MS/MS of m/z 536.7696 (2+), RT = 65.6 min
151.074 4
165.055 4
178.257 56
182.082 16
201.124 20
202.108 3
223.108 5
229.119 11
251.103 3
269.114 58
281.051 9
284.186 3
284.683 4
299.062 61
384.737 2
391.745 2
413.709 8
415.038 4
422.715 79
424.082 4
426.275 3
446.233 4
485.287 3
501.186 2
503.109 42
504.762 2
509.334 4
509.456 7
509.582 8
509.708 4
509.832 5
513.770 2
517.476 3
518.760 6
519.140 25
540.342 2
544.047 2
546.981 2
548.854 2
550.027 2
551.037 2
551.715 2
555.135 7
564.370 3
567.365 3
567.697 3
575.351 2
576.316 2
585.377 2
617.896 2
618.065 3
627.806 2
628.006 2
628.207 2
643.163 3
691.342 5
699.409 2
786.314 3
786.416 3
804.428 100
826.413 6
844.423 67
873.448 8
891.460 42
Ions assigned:
- y1, 182.082
- a2, 201.124
- b2, 229.119
- y2-H2O, 251.103
- y2, 269.114
- y7-H2O++, 413.709
- y7++, 422.715
- b8++, 446.233
- internal-PDHLL, 576.316
- b6, 691.342
- b7-H2O, 786.416
- b7, 804.428
- y7-H2O, 826.413
- y7, 844.423
- b8-H2O, 873.448
- b8, 891.460
Top candidate: DLPDHLLSY [99%]
Molecular formula: C49H73N11O16
Error: +0.9 ppm
Bonds covered: 4 of 8
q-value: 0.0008
Source protein: UBAP1-MVB12-associated (UMA)-domain containing protein 1 (UMAD1, C9J7I0)
Position in protein: 106-114
Organism: Homo sapiens
Observed mass: 1071.525 Da

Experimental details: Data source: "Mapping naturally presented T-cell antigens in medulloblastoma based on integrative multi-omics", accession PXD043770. This sample is of Homo sapiens origin. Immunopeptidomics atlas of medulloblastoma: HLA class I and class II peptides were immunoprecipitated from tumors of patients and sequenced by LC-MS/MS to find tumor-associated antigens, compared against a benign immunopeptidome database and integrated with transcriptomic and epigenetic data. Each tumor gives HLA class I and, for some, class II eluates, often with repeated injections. Sample conditions: material: brain tumor tissue; clinical group: medulloblastoma; extract: HLA class I immunoprecipitation (W6/32). The peptides were not produced by a protease digestion step. The instrument in this experiment was Orbitrap Fusion Lumos; ions were fragmented by CID.